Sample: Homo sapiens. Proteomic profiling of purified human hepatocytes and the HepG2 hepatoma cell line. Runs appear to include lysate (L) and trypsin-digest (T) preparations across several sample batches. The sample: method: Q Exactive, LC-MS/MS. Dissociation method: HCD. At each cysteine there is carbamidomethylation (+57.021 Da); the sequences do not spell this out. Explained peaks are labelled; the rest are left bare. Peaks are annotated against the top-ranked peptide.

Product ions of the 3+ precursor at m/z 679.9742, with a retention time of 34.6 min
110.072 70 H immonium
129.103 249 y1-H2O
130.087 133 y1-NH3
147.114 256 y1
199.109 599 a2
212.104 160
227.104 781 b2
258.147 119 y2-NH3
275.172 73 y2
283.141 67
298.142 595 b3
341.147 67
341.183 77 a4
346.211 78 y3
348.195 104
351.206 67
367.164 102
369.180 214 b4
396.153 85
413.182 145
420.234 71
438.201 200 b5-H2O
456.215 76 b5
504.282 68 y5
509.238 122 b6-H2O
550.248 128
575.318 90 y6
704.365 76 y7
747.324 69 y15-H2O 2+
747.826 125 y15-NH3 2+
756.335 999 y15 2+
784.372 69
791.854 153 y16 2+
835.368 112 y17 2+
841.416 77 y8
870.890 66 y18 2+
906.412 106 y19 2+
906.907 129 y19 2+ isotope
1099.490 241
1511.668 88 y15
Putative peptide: PEAASAPGSGN[Deamidated]PCHEASAAQK
Posterior probability: 99%
Close rivals: none close
Calculated mass: 2036.8858 Da; Precursor mass error: +7.3 ppm; Backbone bonds with an ion: 12 of 20; From protein: Dermcidin (DCD, P81605); Protein positions: 22-42; Protein's organism: Homo sapiens